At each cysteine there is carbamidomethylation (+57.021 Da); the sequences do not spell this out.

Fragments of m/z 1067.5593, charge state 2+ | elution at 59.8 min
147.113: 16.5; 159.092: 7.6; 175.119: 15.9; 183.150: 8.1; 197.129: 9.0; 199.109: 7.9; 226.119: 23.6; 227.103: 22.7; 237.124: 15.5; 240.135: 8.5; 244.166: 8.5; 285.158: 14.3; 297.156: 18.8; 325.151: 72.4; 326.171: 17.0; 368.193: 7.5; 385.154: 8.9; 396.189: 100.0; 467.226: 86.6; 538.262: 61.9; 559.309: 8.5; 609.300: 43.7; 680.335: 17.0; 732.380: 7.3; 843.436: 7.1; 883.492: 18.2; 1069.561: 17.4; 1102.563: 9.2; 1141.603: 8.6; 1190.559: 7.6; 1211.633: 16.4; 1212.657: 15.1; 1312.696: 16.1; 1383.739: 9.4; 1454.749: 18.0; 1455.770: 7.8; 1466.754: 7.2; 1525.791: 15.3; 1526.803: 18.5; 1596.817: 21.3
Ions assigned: y1 at 147.113, imm W at 159.092, a3 at 226.119, int(AAAA) at 285.158, a4 at 297.156, b4 at 325.151, a5 at 368.193, b5 at 396.189, b6 at 467.226, b7 at 538.262, b8 at 609.300, b9 at 680.335, y8 at 883.492, y9 at 1069.561, y11 at 1211.633, y12 at 1312.696, y13 at 1383.739, y14 at 1454.749, y15 at 1525.791, y15+i at 1526.803, y16 at 1596.817
Call: (-17.03)-QAAAAAAAAAATAAWTGTTFTKK 90%
Mods: cyclisation to pyroglutamate on the N-terminus; Calculated monoisotopic mass: 2133.0855 Da; Error: +8.7 ppm; Protein: Zinc finger RNA-binding protein (ZFR, Q96KR1); Precursor neutral mass: 2133.104 Da; Order taken from the database: Q1-A4, T16-K22

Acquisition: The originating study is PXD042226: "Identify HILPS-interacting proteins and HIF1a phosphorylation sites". The sample material stems from Homo sapiens. Sample conditions: material: in vitro kinase reaction (recombinant GST-HIF1a); treatment: kinase: PLK1 T210D (active). Enzymatic digestion was performed using trypsin. Measured on Q Exactive (HCD).